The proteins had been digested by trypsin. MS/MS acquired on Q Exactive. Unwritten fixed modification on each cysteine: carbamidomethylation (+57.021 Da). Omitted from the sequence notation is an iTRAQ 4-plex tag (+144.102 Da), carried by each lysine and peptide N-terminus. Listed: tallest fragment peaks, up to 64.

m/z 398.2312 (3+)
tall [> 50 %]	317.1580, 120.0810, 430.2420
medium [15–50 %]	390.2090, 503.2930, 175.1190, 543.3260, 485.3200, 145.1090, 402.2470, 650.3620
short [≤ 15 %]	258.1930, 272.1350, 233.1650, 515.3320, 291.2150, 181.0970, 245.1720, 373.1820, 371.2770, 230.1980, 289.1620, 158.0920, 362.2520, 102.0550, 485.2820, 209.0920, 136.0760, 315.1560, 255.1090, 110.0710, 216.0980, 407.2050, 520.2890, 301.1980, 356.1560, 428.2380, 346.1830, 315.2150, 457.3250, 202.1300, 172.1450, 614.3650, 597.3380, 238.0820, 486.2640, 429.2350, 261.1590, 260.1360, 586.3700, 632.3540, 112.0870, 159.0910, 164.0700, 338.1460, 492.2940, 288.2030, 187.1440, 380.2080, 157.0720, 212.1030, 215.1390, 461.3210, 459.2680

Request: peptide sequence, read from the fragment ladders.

At charge 3+, a precursor m/z of 398.2312 gives a neutral mass of 1191.672 Da.

The y ladder begins at 19.018 (water plus a proton) and is read from the C-terminus:
y1 175.1190: +156.1012 = R
y2 289.1620: +114.0430 = N
y3 390.2090: +101.0470 = T
y4 503.2930: +113.0840 = L/I
y5 650.3620: +147.0690 = F
End of the y ladder to MH+: 542.32 = a gap (residues unknown)

From the N-terminus, the b series, with one proton (1.007) as its origin:
b1 202.1300: +201.1227 = G with the terminal +144.10
b2 317.1580: +115.0280 = D
b3 430.2420: +113.0840 = L/I
b4 543.3260: +113.0840 = L/I

The matched peptide reads GDLLFLTNR and has a calculated mass of 1191.673 Da. Caveat: nothing in these steps tells L from I.

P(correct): 99%
Annotated peaks: {"175.12": "y1", "289.16": "y2", "390.21": "y3", "503.29": "y4", "650.36": "y5", "202.13": "b1", "317.16": "b2", "430.24": "b3", "543.33": "b4", "158.09": "y1-NH3", "272.14": "y2-NH3", "373.18": "y3-NH3", "485.28": "y4-H2O", "486.26": "y4-NH3", "632.35": "y5-H2O", "402.25": "a3", "515.33": "a4", "187.14": "internal-LT-CO", "215.14": "internal-LT", "216.10": "internal-TN", "233.17": "internal-LF-CO", "261.16": "internal-LF", "112.09": "Imm-R-NH3", "120.08": "Imm-F", "145.11": "cleaved tag"}